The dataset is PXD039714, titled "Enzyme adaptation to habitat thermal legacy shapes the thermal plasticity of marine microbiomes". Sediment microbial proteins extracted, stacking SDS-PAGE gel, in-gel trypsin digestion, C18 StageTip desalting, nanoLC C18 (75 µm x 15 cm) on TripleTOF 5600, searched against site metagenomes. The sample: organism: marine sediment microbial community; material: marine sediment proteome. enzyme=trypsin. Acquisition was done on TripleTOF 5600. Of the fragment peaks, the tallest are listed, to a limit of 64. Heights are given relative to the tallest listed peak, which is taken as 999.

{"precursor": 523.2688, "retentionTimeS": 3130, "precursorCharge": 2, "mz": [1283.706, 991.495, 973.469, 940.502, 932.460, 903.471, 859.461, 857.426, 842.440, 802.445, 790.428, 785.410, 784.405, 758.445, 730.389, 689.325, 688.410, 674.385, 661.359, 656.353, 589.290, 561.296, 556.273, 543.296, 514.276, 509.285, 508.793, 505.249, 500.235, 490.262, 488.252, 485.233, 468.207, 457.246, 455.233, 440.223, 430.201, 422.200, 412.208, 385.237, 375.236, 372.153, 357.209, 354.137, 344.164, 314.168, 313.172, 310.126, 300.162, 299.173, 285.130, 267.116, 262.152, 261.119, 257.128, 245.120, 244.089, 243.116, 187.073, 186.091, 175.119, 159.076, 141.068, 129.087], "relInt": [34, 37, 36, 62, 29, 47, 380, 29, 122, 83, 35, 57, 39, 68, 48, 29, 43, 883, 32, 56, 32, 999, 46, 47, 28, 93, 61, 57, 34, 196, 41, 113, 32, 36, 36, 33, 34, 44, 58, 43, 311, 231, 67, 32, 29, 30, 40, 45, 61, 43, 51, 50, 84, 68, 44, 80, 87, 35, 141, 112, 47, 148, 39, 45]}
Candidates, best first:
1. DAGQIADISR 0.99
PTMs: none | Mass error: +2.9 ppm | Intensity explained: 68% | Observed mass: 1044.523 Da | Order taken from the database: D1-A2
Marked peaks: a2 at 159.076, y1 at 175.119, b2 at 187.073, b3 at 244.089, y2-NH3 at 245.120, y2 at 262.152, GQI internal at 299.173, b4-H2O at 354.137, b4 at 372.153, y3 at 375.236, y9-NH3^2+ at 457.246, b5-NH3 at 468.207, b5 at 485.233, y4 at 490.262, y5-H2O at 543.296, b6 at 556.273, y5 at 561.296, y6 at 674.385, y7-NH3 at 785.410, y7 at 802.445, y8-NH3 at 842.440, y8 at 859.461